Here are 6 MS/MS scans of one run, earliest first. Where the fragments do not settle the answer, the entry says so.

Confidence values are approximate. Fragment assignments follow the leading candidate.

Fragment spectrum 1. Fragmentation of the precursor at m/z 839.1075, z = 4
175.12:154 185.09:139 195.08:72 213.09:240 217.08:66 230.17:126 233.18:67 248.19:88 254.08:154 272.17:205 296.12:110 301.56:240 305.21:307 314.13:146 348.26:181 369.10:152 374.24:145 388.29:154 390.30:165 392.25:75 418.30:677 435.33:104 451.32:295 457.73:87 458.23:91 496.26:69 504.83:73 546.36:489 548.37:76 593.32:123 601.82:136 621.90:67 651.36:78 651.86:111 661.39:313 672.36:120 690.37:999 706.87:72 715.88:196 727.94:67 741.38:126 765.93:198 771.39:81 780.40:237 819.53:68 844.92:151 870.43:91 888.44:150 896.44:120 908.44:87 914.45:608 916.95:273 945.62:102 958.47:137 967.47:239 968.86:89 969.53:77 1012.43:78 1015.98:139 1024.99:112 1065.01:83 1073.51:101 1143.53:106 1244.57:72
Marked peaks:
| m/z | ion |
|---|---|
| 175.12 | y1 +R |
| 272.17 | y2 +P |
| 496.26 | y4 +HS |
| 593.32 | y5 +P |
| 690.37 | y6 +P |
| 418.30 | b1 +(+304.21)-L |
| 546.36 | b2 +Q |
| 661.39 | b3 +D |
| 672.36 | y6-H2O |
| 601.82 | y11-H3PO4++ |
| 651.36 | y12-H3PO4++ |
| 715.88 | y13-H3PO4++ |
| 780.40 | y14-H3PO4++ |
| 844.92 | y15-H3PO4++ |
| 888.44 | y16-H3PO4++ |
| 916.95 | y17-H3PO4++ |
| 967.47 | y18-H3PO4++ |
| 1024.99 | y19-H3PO4++ |
| 1073.51 | y20-H3PO4++ |
| 1012.43 | b6-H3PO4 |
| 390.30 | a1 |
| 185.09 | internal-SP |
| 213.09 | internal-DP |
| 217.08 | internal-DT |
| 296.12 | internal-PDT-H2O |
| 314.13 | internal-PDT |
| 305.21 | tag ion |
| 651.86 | y12-H3PO4++ isotope |
Possible sequences:
1) (+304.21)-LQDS(+79.97)S(+79.97)DPDTGSEEEVSSRLS(+79.97)PPHSPR (0.75)
2) (+304.21)-LQDS(+79.97)S(+79.97)DPDTGSEEEVSS(+79.97)RLSPPHSPR (0.10)
3) (+304.21)-LQDS(+79.97)S(+79.97)DPDTGSEEEVS(+79.97)SRLSPPHSPR (0.10)
The site of the modification is ambiguous.

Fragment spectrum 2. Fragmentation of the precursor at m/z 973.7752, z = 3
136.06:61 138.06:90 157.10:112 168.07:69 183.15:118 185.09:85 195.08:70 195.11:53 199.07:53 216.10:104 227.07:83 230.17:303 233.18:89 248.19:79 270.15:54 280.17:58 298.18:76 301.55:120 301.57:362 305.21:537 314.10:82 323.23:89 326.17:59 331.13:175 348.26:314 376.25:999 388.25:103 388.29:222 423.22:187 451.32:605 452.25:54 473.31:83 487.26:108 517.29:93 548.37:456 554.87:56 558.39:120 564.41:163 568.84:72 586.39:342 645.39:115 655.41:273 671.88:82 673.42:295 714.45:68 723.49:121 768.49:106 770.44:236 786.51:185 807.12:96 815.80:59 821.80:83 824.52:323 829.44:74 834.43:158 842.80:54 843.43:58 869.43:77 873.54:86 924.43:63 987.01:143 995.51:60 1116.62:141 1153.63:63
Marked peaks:
| m/z | ion |
|---|---|
| 376.25 | b1 +(+304.21)-A |
| 473.31 | b2 +P |
| 586.39 | b3 +I |
| 673.42 | b4 +S |
| 786.51 | b5 +L |
| 873.54 | b6 +S |
| 1116.62 | b8 +QD |
| 655.41 | b4-H2O |
| 768.49 | b5-H2O |
| 348.26 | a1 |
| 558.39 | a3 |
| 280.17 | internal-PIS-H2O |
| 298.18 | internal-PIS |
| 331.13 | internal-SQD |
| 305.21 | tag ion |
Possible sequences:
1) (+304.21)-APISLSQDPS(+79.97)PPLNGS(+79.97)TTSC(+57.02)GPDR picked at isotope +1 (0.15)
2) (+304.21)-APISLSQDPSPPLNGS(+79.97)T(+79.97)TSC(+57.02)GPDR picked at isotope +1 (0.10)
3) (+304.21)-APISLSQDPSPPLNGS(+79.97)TTS(+79.97)C(+57.02)GPDR picked at isotope +1 (0.10)
4) (+304.21)-APISLSQDPSPPLNGSTT(+79.97)S(+79.97)C(+57.02)GPDR picked at isotope +1 (0.05)
The site of the modification is ambiguous.

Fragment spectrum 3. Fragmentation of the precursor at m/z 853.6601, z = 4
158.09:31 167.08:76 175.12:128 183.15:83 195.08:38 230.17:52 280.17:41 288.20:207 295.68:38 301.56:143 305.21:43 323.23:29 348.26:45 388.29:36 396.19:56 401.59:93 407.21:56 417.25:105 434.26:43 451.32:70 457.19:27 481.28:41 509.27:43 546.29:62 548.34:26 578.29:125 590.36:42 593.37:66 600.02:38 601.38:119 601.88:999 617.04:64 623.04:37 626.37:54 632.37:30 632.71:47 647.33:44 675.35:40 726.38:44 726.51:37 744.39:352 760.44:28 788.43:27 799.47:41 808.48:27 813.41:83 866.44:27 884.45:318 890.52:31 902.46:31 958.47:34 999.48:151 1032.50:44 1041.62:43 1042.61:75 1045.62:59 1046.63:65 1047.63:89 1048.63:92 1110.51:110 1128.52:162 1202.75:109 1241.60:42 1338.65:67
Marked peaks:
| m/z | ion |
|---|---|
| 175.12 | y1 +R |
| 288.20 | y2 +L |
| 417.25 | y3 +E |
| 546.29 | y4 +E |
| 647.33 | y5 +T |
| 744.39 | y6 +P |
| 434.26 | b1 +(+304.21)-E |
| 590.36 | b2 +R |
| 295.68 | b2++ |
| 158.09 | y1-NH3 |
| 726.38 | y6-H2O |
| 813.41 | y7-H3PO4 |
| 407.21 | y7-H3PO4++ |
| 884.45 | y8-H3PO4 |
| 999.48 | y9-H3PO4 |
| 1128.52 | y10-H3PO4 |
| 1241.60 | y11-H3PO4 |
| 1338.65 | y12-H3PO4 |
| 1202.75 | b5-H3PO4 |
| 601.88 | b5-H3PO4++ |
| 799.47 | b9-H3PO4++ |
| 396.19 | internal-PPSN |
| 457.19 | internal-PTEE |
| 509.27 | internal-PPSNL |
| 305.21 | tag ion |
Possible sequences:
1) (+304.21)-ERPK(+304.21)T(+79.97)PPSNLS(+79.97)PIEDAS(+79.97)PTEELR (0.95)

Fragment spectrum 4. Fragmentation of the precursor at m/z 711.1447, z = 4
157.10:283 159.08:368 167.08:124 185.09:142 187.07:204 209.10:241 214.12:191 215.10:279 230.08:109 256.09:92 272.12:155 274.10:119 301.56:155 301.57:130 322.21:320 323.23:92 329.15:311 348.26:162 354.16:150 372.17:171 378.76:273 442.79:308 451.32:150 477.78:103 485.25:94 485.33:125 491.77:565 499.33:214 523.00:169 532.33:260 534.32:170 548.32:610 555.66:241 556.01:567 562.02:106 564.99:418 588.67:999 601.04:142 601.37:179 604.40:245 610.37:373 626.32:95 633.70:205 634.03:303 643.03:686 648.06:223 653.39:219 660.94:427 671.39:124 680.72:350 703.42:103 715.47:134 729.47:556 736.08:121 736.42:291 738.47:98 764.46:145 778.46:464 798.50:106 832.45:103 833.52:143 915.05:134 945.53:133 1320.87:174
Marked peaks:
| m/z | ion |
|---|---|
| 491.77 | b5++ |
| 548.32 | b6++ +L |
| 653.39 | b8++ +PI |
| 778.46 | b10++ +LH |
| 564.99 | b11+++ +H |
| 588.67 | b12+++ +A |
| 643.03 | b13+++ +Y |
| 680.72 | b14+++ +L |
| 159.08 | y2-H2O |
| 274.10 | y3-H2O |
| 322.21 | b3-H3PO4++ |
| 378.76 | b4-H3PO4++ |
| 442.79 | b5-H3PO4++ |
| 499.33 | b6-H3PO4++ |
| 604.40 | b8-H3PO4++ |
| 1320.87 | b9-H3PO4 |
| 660.94 | b9-H3PO4++ |
| 729.47 | b10-H3PO4++ |
| 833.52 | b12-H3PO4++ |
| 915.05 | b13-H3PO4++ |
| 157.10 | internal-GV |
| 167.08 | internal-PS-H2O |
| 185.09 | internal-PS |
| 187.07 | internal-DA |
| 209.10 | internal-HA |
| 214.12 | internal-GGV |
| 215.10 | internal-VD |
| 272.12 | internal-GVD |
| 329.15 | internal-GGVD |
| 372.17 | internal-HAY |
| 485.25 | internal-HAYL |
Possible sequences:
1) (+304.21)-RLS(+79.97)LQLPILHHAYLPSIGGVDAS (0.90)

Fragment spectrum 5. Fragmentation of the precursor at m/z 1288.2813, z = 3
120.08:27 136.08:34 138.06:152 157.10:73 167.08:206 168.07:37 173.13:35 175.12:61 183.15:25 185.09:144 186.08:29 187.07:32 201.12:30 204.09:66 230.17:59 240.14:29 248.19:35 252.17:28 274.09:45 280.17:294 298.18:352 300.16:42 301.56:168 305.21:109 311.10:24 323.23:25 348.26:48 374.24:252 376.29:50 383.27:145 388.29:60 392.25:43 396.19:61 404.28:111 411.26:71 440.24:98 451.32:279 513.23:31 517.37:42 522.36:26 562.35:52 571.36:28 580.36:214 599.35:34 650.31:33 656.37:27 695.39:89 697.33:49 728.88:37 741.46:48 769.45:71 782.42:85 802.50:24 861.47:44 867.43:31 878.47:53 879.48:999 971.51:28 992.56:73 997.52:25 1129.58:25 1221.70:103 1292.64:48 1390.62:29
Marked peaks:
| m/z | ion |
|---|---|
| 451.32 | y1 +K(+304.21) |
| 580.36 | y2 +E |
| 695.39 | y3 +D |
| 782.42 | y4 +S |
| 879.48 | y5 +P |
| 440.24 | y5++ |
| 992.56 | y6 +I |
| 697.33 | b3 +(+304.21)-S(+79.97)PQ |
| 867.43 | b5 +GL |
| 1390.62 | b10 |
| 562.35 | y2-H2O |
| 861.47 | y5-H2O |
| 599.35 | b3-H3PO4 |
| 656.37 | b4-H3PO4 |
| 769.45 | b5-H3PO4 |
| 971.51 | b7-H3PO4 |
| 1129.58 | b9-H3PO4 |
| 1292.64 | b10-H3PO4 |
| 157.10 | internal-PS-CO |
| 167.08 | internal-PS-H2O |
| 173.13 | internal-LS-CO |
| 185.09 | internal-PS |
| 187.07 | internal-GE |
| 201.12 | internal-LS |
| 280.17 | internal-IPS-H2O |
| 298.18 | internal-IPS |
| 300.16 | internal-LGE |
| 411.26 | internal-LIPS |
| 136.08 | imm. Y |
| 305.21 | tag ion |
Possible sequences:
1) (+304.21)-S(+79.97)PQGLSDTGYSSDGISGSLGEIPS(+79.97)LIPSDEK(+304.21) picked at isotope +1 (0.25)
2) (+304.21)-S(+79.97)PQGLSDTGYSSDGISGS(+79.97)LGEIPSLIPSDEK(+304.21) picked at isotope +1 (0.20)
3) (+304.21)-S(+79.97)PQGLSDTGYSSDGIS(+79.97)GSLGEIPSLIPSDEK(+304.21) picked at isotope +1 (0.15)
4) (+304.21)-S(+79.97)PQGLSDTGYSS(+79.97)DGISGSLGEIPSLIPSDEK(+304.21) picked at isotope +1 (0.15)
The site of the modification is ambiguous.

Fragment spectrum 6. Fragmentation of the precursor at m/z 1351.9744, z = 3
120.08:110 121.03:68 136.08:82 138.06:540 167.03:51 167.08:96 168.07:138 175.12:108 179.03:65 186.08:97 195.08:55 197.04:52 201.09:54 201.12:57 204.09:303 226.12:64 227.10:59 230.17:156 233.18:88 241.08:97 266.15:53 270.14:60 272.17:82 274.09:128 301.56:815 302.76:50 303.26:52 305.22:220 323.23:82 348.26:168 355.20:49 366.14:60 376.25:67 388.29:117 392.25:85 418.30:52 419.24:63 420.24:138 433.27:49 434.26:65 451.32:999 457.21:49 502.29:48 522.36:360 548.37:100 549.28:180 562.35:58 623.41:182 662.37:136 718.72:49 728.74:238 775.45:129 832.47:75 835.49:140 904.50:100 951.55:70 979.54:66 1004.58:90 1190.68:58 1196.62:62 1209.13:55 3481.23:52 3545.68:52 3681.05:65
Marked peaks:
| m/z | ion |
|---|---|
| 451.32 | y1 +K(+304.21) |
| 522.36 | y2 +A |
| 623.41 | y3 +T |
| 835.49 | y5 +PD |
| 420.24 | b1 +(+304.21)-D |
| 549.28 | b2 +E |
| 662.37 | b3 +L |
| 775.45 | b4 +L |
| 832.47 | b5 +G |
| 979.54 | b6 +F |
| 904.50 | y6-H3PO4 |
| 502.29 | y7-H3PO4++ |
| 392.25 | a1 |
| 951.55 | a6 |
| 366.14 | internal-VVS(+79.97) |
| 120.08 | imm. F |
| 305.22 | tag ion |
Possible sequences:
1) (+304.21)-DELLGFTDQSFS(+79.97)PEDAESLSVLSVVS(+79.97)PDTAK(+304.21) picked at isotope +2 (0.25)
2) (+304.21)-DELLGFT(+79.97)DQSFSPEDAESLSVLSVVS(+79.97)PDTAK(+304.21) picked at isotope +2 (0.20)
3) (+304.21)-DELLGFTDQSFSPEDAESLSVLS(+79.97)VVS(+79.97)PDTAK(+304.21) picked at isotope +2 (0.20)
4) (+304.21)-DELLGFTDQS(+79.97)FSPEDAESLSVLSVVS(+79.97)PDTAK(+304.21) picked at isotope +2 (0.10)
The site of the modification is ambiguous.

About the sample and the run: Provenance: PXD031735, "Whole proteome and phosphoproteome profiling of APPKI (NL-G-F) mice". Source organism: Mus musculus. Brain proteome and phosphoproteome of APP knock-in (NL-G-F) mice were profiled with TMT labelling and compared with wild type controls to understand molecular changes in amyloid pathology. Brains lysed, digested, labeled with 16 TMT tags and pooled; basic pH RP fractionation, 95% phosphopeptide enrichment and 5% whole proteome; nano-LC 2.5 h (proteome) or 4 h (phospho) gradient on Q Exactive HF. Cleaved with trypsin. Fragmentation by HCD; spectra measured on Q Exactive HF.